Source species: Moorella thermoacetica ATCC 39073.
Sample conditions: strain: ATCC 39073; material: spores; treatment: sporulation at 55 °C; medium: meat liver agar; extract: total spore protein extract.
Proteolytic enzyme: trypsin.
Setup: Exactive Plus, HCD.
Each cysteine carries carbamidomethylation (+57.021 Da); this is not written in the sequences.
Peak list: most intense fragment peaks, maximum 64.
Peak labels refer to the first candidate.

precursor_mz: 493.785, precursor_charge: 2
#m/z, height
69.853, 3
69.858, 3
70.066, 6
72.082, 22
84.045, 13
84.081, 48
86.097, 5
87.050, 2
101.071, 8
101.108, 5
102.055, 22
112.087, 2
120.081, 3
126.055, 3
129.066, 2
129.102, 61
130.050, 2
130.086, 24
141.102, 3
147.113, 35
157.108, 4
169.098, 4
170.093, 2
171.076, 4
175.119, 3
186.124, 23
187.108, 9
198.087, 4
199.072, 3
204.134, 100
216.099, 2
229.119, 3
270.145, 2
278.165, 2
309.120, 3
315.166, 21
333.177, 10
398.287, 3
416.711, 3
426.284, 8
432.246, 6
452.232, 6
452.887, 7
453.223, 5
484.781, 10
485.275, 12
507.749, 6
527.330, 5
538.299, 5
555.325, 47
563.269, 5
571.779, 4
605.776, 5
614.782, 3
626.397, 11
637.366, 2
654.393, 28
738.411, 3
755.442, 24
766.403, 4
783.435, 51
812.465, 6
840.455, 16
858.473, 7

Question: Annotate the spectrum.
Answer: y1 +K at 147.113, y2 +G at 204.134, y3 +E at 333.177, y4 +V at 432.246, b4 at 426.284, b5 +E at 555.325, b5²⁺ at 278.165, b6 +V at 654.393, b7 +E at 783.435, b8 +G at 840.455, y1-H2O at 129.102, y1-NH3 at 130.086, y2-H2O at 186.124, y2-NH3 at 187.108, y3-H2O at 315.166, b5-NH3 at 538.299, b6-NH3 at 637.366, b7-NH3 at 766.403, a4 at 398.287, a5 at 527.330, a6 at 626.397, a7 at 755.442, a8 at 812.465, p-H2O²⁺ at 484.781, p-NH3²⁺ at 485.275, internal EV at 229.119, immonium V at 72.082, immonium E-H2O at 84.045, immonium K-NH3 at 84.081, immonium L/I at 86.097, immonium K at 101.108, immonium E at 102.055, immonium R-NH3 at 112.087

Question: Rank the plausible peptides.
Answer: RVGIEVEGK
Estimated confidence: 0.99

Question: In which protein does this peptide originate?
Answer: Carbon monoxide dehydrogenase/acetyl-CoA synthase subunit beta (P27989), residues 149 to 157.